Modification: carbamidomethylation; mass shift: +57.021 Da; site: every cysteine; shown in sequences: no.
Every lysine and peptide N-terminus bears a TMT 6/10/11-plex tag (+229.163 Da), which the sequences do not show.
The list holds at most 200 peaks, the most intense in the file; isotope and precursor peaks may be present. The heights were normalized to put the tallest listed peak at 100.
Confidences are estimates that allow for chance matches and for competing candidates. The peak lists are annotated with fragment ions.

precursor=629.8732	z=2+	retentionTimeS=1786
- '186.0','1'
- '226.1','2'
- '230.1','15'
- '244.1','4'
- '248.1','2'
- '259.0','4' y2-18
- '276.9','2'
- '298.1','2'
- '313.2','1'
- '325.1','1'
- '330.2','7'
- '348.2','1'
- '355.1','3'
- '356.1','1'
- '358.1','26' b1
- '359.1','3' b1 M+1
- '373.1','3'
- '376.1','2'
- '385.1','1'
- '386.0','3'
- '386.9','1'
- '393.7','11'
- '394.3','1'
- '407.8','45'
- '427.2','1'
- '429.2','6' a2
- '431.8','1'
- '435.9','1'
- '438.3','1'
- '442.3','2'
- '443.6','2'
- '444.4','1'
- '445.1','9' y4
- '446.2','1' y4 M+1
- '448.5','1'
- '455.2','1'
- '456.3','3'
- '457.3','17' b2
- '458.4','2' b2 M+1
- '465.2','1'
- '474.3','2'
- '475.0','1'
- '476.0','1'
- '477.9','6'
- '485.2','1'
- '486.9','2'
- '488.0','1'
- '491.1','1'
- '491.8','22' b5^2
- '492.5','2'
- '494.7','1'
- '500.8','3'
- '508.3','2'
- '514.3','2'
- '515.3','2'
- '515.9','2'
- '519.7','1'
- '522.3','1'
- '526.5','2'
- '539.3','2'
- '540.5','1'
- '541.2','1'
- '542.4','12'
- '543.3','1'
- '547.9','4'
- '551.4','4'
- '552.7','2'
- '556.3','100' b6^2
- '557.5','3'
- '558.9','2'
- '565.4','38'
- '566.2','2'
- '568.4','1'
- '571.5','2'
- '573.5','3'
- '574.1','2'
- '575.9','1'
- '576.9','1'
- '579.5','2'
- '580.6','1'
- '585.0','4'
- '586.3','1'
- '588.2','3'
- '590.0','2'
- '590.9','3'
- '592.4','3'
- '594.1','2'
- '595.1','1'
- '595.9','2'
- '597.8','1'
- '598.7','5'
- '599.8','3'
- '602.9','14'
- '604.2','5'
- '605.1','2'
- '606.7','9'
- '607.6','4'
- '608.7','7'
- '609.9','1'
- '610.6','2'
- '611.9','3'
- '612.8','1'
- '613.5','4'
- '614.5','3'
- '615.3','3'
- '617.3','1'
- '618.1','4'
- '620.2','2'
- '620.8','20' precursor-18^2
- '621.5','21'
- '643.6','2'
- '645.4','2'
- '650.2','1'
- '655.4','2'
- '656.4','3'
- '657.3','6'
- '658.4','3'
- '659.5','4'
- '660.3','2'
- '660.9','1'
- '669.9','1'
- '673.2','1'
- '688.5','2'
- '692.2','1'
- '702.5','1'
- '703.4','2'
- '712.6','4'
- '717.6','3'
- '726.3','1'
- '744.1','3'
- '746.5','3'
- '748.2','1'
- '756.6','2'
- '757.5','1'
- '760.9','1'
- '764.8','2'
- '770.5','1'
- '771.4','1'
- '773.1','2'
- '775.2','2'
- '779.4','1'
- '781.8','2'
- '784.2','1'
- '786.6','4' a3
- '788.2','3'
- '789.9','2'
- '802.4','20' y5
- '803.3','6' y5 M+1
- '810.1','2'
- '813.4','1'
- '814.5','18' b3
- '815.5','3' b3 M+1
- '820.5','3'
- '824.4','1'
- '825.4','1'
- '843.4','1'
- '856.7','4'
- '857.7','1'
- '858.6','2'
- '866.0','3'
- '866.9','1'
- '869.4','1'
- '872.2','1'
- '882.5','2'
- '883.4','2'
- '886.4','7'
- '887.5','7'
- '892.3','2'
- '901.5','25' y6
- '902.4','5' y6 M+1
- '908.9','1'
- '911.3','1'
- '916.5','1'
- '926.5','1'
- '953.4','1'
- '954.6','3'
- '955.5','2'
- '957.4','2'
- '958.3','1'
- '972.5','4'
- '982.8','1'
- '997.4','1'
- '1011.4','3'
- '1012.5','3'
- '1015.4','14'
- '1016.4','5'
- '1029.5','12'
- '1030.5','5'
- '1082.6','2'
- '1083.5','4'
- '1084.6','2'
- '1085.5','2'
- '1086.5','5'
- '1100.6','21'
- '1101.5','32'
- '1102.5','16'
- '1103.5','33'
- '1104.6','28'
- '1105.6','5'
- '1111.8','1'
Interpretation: QVKPAEE
Chance of being right: 0.98
Modified residues: only the fixed ones; Precursor error: -1.3 ppm; Matched intensity: 30%; Backbone bonds with an ion: 5 of 6; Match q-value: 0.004; Observed mass: 1257.732 Da; Residues whose order the peaks leave open: P4-A5

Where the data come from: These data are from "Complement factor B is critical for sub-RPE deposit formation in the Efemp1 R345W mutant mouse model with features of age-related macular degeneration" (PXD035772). The sample was obtained from Mus musculus. Digestion protease: trypsin. Which instrument and fragmentation? Orbitrap Fusion Lumos and CID. Low-resolution MS/MS; allow 0.5 m/z on fragment masses.